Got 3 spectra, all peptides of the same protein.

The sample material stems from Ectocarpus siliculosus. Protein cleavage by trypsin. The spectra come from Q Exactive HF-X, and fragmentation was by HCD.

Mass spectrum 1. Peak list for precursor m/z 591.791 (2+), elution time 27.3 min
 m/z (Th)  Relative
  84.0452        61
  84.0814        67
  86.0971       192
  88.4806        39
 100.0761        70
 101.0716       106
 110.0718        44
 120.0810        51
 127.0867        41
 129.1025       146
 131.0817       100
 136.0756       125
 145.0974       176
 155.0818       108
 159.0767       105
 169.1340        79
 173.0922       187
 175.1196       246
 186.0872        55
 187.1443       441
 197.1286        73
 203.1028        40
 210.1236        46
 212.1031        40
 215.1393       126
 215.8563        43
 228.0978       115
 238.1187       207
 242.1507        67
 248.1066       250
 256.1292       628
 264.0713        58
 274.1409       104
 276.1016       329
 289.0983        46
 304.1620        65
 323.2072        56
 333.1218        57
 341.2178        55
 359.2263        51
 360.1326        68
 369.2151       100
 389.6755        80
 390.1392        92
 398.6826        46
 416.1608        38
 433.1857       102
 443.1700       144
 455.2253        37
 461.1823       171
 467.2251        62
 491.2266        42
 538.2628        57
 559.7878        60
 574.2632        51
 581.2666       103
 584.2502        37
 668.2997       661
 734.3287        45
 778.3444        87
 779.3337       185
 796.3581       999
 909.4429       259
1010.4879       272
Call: ATTIQSNYER
Posterior probability: 99%
Identified fragments: 175.12 is y1 | 304.16 is y2 | 467.23 is y3 | 581.27 is y4 | 668.30 is y5 | 796.36 is y6 | 398.68 is y6(2+) | 909.44 is y7 | 455.23 is y7(2+) | 1010.49 is y8 | 173.09 is b2 | 274.14 is b3 | 778.34 is y6-H2O | 779.33 is y6-NH3 | 389.68 is y6-H2O(2+) | 155.08 is b2-H2O | 256.13 is b3-H2O | 369.22 is b4-H2O | 145.10 is a2 | 187.14 is internal TI-CO | 197.13 is internal TI-H2O | 203.10 is internal TT | 215.14 is internal TI | 242.15 is internal IQ | 84.05 is imm(E-H2O) | 86.10 is imm(L/I) | 101.07 is imm(Q) | 136.08 is imm(Y)

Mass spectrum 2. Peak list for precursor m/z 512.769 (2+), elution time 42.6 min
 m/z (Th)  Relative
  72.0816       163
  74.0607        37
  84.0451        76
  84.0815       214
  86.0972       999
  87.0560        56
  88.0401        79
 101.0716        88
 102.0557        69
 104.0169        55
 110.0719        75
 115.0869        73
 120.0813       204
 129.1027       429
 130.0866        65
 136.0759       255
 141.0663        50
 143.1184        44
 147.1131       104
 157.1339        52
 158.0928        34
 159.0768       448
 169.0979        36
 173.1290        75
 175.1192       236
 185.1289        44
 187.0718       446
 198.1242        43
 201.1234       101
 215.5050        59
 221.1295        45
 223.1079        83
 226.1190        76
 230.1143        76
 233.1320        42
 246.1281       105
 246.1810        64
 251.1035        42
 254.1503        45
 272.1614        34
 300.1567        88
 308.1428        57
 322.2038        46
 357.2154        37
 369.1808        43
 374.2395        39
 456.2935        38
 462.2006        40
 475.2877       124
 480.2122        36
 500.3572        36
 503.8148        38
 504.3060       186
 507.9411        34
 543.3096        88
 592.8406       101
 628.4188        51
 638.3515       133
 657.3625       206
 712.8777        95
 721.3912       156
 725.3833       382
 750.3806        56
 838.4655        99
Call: DALSYTQVK
Posterior probability: 99%
Identified fragments: 147.11 is y1 | 246.18 is y2 | 374.24 is y3 | 475.29 is y4 | 638.35 is y5 | 725.38 is y6 | 838.47 is y7 | 187.07 is b2 | 300.16 is b3 | 129.10 is y1-H2O | 130.09 is y1-NH3 | 357.22 is y3-NH3 | 369.18 is b4-H2O | 88.04 is a1 | 159.08 is a2 | 272.16 is a3 | 157.13 is internal AL-CO | 173.13 is internal LS-CO | 185.13 is internal AL | 201.12 is internal LS | 223.11 is internal SY-CO | 230.11 is internal TQ | 251.10 is internal SY | 480.21 is internal SYTQ | 72.08 is imm(V) | 74.06 is imm(T) | 84.05 is imm(Q-NH3) | 84.08 is imm(K-NH3) | 86.10 is imm(L/I) | 101.07 is imm(Q) | 136.08 is imm(Y)

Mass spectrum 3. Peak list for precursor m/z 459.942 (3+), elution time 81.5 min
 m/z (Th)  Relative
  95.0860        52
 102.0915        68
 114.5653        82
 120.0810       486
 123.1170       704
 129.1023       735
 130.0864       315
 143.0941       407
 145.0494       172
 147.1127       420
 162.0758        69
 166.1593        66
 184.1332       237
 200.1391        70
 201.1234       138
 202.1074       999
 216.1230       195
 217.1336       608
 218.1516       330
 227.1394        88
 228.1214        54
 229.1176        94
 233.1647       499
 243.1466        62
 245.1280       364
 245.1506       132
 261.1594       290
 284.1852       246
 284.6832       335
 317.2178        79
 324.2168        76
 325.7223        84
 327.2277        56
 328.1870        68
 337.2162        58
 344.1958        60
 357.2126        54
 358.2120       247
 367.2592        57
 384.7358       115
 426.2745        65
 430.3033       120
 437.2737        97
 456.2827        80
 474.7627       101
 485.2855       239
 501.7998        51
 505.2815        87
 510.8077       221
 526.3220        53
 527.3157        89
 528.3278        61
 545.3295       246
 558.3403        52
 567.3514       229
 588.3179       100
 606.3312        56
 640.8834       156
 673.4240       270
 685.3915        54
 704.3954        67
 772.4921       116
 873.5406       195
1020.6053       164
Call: PFLFTVKDLVAK
Posterior probability: 99%
Identified fragments: 147.11 is y1 | 218.15 is y2 | 317.22 is y3 | 430.30 is y4 | 545.33 is y5 | 673.42 is y6 | 337.22 is y6(2+) | 772.49 is y7 | 873.54 is y8 | 437.27 is y8(2+) | 1020.61 is y9 | 510.81 is y9(2+) | 567.35 is y10(2+) | 640.88 is y11(2+) | 245.13 is b2 | 358.21 is b3 | 505.28 is b4 | 606.33 is b5 | 474.76 is b8(2+) | 129.10 is y1-H2O | 130.09 is y1-NH3 | 200.14 is y2-H2O | 201.12 is y2-NH3 | 527.32 is y5-H2O | 501.80 is y9-H2O(2+) | 558.34 is y10-H2O(2+) | 588.32 is b5-H2O | 217.13 is a2 | 229.12 is internal DL | 233.16 is internal FL-CO | 261.16 is internal FL | 328.19 is internal DLV | 357.21 is internal KDL | 456.28 is internal VKDL | 120.08 is imm(F)

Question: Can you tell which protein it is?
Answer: Manganese stabilising protein (PsbO, D8LG03).

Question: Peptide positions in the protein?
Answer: DALSYTQVK (84-92), ATTIQSNYER (182-191), PFLFTVKDLVAK (193-204).

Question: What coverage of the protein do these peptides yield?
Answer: 31 of the 325 residues, or 10%.